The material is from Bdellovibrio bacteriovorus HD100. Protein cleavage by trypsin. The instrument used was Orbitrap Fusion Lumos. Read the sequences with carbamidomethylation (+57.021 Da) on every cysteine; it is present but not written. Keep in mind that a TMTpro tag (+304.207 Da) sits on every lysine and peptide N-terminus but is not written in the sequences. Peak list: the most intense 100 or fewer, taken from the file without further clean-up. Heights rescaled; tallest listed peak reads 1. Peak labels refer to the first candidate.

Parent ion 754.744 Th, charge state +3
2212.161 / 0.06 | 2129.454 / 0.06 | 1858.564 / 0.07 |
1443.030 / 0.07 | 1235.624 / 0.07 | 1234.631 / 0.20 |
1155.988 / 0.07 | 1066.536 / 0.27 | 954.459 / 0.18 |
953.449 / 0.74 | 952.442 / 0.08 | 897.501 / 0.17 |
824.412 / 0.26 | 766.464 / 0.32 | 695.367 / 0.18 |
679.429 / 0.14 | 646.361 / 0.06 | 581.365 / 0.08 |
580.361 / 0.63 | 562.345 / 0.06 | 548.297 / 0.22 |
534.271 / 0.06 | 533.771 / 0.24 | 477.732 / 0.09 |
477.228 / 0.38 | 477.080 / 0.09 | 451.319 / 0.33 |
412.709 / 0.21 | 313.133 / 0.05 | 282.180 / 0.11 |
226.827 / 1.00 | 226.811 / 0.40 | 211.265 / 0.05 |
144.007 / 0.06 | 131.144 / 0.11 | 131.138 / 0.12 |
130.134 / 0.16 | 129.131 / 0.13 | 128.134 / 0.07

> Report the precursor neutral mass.
With 1.00728 as the proton mass, (m/z − 1.00728) × 3 = 2261.210 Da.

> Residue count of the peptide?
14 residues.

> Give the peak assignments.
y1 451.319, y2 580.361, y3 679.429, y4 766.464, y5 897.501, b2 548.297, b3 695.367, b4 824.412, b5 953.449, b6 1066.536, y2-H2O 562.345, b8-H2O 1234.631, tag reporter 128.134, tag reporter 129.131, tag reporter 130.134, tag reporter 131.138, tag reporter 131.144, y2+i 581.365, b5+i 954.459, b8-H2O+i 1235.624

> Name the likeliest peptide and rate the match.
NEFEELVSLMSVEK
Estimated confidence: 99%